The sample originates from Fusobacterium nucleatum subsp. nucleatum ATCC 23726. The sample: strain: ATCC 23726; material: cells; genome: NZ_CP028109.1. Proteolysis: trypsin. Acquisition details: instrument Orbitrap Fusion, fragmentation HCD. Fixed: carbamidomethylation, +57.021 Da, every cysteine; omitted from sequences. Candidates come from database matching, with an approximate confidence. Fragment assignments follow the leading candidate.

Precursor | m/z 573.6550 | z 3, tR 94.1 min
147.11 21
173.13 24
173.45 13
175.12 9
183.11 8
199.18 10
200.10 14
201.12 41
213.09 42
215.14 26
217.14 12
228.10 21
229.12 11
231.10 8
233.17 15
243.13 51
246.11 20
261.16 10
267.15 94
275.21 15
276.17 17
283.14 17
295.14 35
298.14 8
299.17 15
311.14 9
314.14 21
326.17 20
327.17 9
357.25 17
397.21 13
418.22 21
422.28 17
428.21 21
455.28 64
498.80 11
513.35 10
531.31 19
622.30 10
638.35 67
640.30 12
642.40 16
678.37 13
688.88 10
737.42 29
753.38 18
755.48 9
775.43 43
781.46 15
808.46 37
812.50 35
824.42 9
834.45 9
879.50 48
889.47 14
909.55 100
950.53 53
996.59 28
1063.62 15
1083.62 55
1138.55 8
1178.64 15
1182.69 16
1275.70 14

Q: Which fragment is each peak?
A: 147.11 (y1); 357.25 (y3); 513.35 (y4); 642.40 (y5); 755.48 (y6); 812.50 (y7); 909.55 (y8); 455.28 (y8 2+); 996.59 (y9); 498.80 (y9 2+); 1083.62 (y10); 1182.69 (y11); 295.14 (b2); 267.15 (a2); 397.21 (int(PGLE))

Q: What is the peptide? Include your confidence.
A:
1. FFLEVSSPGLERPLK - very strong, 99%

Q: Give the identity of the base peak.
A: The peak at m/z 909.55 belongs to y8, i.e. the last 8 residues (PGLERPLK), charge 1+.